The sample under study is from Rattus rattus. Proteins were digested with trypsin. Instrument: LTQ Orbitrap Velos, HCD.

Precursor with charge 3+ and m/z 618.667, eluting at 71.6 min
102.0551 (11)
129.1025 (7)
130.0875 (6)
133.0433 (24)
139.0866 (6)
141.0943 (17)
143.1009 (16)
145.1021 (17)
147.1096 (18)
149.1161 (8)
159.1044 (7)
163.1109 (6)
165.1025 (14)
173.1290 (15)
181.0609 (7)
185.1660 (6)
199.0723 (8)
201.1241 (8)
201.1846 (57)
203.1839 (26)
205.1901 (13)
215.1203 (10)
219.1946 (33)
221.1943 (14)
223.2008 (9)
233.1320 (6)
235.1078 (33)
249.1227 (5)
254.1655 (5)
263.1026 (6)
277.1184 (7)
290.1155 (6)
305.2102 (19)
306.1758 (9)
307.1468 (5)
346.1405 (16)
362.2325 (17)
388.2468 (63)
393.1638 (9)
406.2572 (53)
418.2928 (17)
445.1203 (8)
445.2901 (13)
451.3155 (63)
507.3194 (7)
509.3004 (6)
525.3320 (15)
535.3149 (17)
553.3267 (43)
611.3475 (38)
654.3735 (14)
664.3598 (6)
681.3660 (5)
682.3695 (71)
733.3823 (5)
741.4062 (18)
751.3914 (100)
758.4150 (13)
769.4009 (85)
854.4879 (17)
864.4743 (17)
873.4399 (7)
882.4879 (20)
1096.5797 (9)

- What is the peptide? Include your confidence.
  [iTRAQ8plex]-TFESLVDFC[Carbamidomethyl]K[iTRAQ8plex]
Reliability: confident, 99%
Not ruled out: none in contention

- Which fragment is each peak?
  [(102.0551, "Imm-E"), (133.0433, "Imm-C(cam)"), (173.1290, "internal SL-CO"), (201.1241, "internal SL"), (235.1078, "internal DF-CO"), (249.1227, "internal FE-CO"), (263.1026, "internal DF"), (277.1184, "internal FE"), (305.2102, "whole tag"), (306.1758, "y2++"), (406.2572, "b1+"), (451.3155, "y1+"), (525.3320, "a2+"), (535.3149, "b2-H2O+"), (553.3267, "b2+"), (611.3475, "y2+"), (654.3735, "a3+"), (664.3598, "b3-H2O+"), (682.3695, "b3+"), (741.4062, "a4+"), (751.3914, "b4-H2O+"), (758.4150, "y3+"), (769.4009, "b4+"), (854.4879, "a5+"), (864.4743, "b5-H2O+"), (873.4399, "y4+"), (882.4879, "b5+"), (1096.5797, "b7+")]

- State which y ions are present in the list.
  y1, y2, y3 and y4.